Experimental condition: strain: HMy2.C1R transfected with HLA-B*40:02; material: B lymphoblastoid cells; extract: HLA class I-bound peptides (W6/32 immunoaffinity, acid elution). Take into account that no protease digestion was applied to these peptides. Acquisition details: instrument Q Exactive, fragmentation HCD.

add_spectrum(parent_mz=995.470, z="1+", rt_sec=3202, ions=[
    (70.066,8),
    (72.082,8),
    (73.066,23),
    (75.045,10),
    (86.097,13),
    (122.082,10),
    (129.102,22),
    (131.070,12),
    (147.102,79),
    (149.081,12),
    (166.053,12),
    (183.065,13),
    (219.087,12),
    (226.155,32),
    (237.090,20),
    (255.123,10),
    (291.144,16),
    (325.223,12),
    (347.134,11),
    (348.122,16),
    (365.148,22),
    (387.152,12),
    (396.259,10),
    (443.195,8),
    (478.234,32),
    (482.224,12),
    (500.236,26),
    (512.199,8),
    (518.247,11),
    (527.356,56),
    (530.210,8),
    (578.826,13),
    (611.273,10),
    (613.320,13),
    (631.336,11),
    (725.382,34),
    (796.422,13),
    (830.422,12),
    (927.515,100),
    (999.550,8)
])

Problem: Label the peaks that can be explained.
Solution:
y1: 166.05
y2: 237.09
y3: 365.15
y4: 478.23
b5: 518.25
b6: 631.34
b8: 830.42
b4-H2O: 387.15
b5-H2O: 500.24
b6-H2O: 613.32
imm. L/I: 86.10

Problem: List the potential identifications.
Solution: SETSILQAM(ox) (99%)

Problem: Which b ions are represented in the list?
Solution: b5, b6 and b8.

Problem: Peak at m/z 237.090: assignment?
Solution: The peak at m/z 237.090 is y2: the last 2 residues (AM), charge 1+.